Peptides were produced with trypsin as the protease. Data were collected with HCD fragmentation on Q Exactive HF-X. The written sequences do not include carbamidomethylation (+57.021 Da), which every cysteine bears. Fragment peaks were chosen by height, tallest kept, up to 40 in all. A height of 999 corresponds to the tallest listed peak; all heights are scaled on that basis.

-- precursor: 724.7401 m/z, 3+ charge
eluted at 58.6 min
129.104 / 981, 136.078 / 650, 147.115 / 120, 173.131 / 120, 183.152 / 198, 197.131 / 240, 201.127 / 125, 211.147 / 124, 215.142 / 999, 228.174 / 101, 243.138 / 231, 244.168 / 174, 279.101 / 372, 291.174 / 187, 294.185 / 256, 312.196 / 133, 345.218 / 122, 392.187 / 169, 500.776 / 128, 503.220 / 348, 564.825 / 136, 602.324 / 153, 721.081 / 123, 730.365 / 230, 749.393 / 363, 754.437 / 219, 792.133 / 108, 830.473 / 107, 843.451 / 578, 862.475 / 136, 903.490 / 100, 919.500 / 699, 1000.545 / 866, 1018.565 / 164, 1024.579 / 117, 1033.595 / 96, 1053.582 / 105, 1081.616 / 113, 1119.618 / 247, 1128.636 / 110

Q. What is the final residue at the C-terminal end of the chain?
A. Lysine, i.e. K.

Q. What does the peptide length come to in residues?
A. Its length is 20 residues.

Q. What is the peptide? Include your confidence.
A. KMEGLGNIPITVGLFEQTPK (confidence 99%)

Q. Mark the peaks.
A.
129.104,y1-18
147.115,y1
244.168,y2
294.185,internal PIT-18
312.196,internal PIT
345.218,y3
602.324,y5
730.365,b7
749.393,y6
843.451,b8
862.475,y7
919.500,y8
1018.565,y9
1053.582,b10
1119.618,y10

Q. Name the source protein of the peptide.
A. CamS family sex pheromone protein (CKN69_01735, A0A2R7ZZA7, Carnobacterium divergens), residues 221 to 240; number of other genes with the same peptide: 1.

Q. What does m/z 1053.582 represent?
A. Ion b10 is the peak at m/z 1053.582: the first 10 residues (KMEGLGNIPI), charge 1+.

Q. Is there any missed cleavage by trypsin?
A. 1, located after K1.